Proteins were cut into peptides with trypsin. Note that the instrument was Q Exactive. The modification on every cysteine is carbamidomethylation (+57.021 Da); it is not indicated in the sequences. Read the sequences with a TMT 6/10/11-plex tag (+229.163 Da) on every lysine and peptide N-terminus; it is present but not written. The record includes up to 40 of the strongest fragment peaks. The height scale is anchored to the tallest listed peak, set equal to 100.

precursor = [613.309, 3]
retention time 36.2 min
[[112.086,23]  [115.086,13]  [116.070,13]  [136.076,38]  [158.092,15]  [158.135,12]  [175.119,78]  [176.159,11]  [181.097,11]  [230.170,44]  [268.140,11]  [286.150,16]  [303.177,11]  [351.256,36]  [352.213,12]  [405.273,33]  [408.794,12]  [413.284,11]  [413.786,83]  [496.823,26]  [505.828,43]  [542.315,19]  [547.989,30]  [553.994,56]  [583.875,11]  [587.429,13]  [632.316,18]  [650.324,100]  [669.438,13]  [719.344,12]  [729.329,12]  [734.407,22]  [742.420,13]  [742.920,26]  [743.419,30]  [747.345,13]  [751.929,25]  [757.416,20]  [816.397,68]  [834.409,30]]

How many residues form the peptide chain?
10 residues long.

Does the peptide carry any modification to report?
Yes. Reportable: phosphorylation on T3 and phosphorylation on S5.

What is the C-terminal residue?
Arginine (R)

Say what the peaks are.
175.12 = y1 +R | 303.18 = y2 +Q | 650.32 = y5 +PSY | 587.43 = b1 +K | 158.09 = y1-17 | 286.15 = y2-17 | 268.14 = y4-18^2 | 632.32 = y5-18 | 719.34 = y6-98 | 816.40 = y7-98 | 413.79 = b3-98^2 | 112.09 = Imm-R-17 | 136.08 = Imm-Y | 230.17 = cleaved tag

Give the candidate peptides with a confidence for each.
KRT[+79.9663]PS[+79.9663]PSYQR
Posterior probability: 90%
Other candidates: KRT[+79.9663]PSPS[+79.9663]YQR [10%]
The doubt is over which residue is modified.

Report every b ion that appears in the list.
b1.

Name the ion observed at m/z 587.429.
It is b1 at m/z 587.429: the first residue (K), charge 1+.